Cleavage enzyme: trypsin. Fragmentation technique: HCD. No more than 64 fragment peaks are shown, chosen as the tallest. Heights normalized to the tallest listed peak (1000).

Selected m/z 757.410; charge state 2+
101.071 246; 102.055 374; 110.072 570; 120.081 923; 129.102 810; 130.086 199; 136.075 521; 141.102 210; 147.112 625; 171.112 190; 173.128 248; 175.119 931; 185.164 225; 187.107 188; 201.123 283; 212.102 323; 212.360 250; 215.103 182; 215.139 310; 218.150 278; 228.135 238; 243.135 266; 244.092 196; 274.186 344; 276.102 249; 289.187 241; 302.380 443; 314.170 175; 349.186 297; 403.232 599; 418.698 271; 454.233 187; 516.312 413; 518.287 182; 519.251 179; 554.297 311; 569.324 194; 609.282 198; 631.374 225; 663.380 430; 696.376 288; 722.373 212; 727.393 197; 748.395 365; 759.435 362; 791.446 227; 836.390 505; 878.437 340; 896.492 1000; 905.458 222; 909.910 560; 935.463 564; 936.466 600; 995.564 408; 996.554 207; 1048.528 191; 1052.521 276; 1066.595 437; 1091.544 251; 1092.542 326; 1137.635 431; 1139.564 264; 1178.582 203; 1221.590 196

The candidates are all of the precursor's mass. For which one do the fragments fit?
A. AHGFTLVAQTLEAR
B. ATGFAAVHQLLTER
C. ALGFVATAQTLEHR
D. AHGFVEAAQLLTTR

Select B (ATGFAAVHQLLTER).

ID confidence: 99%
Identified fragments: 175.119 y1 +R; 518.287 y4 +LTE; 631.374 y5 +L; 759.435 y6 +Q; 896.492 y7 +H; 995.564 y8 +V; 1066.595 y9 +A; 1137.635 y10 +A; 569.324 y10(2+); 519.251 b6; 212.102 b3-H2O; 748.395 prec-H2O(2+); 101.071 imm. Q; 102.055 imm. E; 110.072 imm. H; 120.081 imm. F; 996.554 y8 iso1